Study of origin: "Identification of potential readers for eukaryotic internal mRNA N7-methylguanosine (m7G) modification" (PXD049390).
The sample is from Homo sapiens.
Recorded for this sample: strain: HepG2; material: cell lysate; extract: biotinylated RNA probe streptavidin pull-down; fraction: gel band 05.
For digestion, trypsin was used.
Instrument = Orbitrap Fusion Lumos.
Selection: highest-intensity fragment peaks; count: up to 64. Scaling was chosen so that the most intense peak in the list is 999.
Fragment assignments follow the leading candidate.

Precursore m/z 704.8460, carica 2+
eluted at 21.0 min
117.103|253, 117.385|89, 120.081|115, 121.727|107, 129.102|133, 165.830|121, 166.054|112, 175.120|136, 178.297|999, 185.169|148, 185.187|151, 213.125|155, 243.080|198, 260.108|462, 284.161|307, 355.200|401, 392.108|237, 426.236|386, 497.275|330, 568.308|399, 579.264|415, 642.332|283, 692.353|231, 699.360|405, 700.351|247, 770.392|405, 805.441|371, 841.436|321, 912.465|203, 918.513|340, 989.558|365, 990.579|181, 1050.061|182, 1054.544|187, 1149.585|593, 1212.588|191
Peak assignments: y5 579.264 | y6 692.353 | y7 805.441 | y8 918.513 | y9 989.558 | y10 1149.585 | b2 260.108 | y1-H2O 129.102 | int C[Carbamidomethyl]C[Carbamidomethyl]A 392.108
Potential peptides:
1. VC[Carbamidomethyl]C[Carbamidomethyl]ALLISESQ[Deamidated]K	very likely, 95%
Molecular formula: C58H101N15O21S2; Intensity explained: 31%; Cleavages seen: 6 of 11; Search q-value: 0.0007; From protein: Zinc finger protein 346 (ZNF346, Q9UL40); Location: 77-88; Stretches of unproven order: V1-C2, S8-K12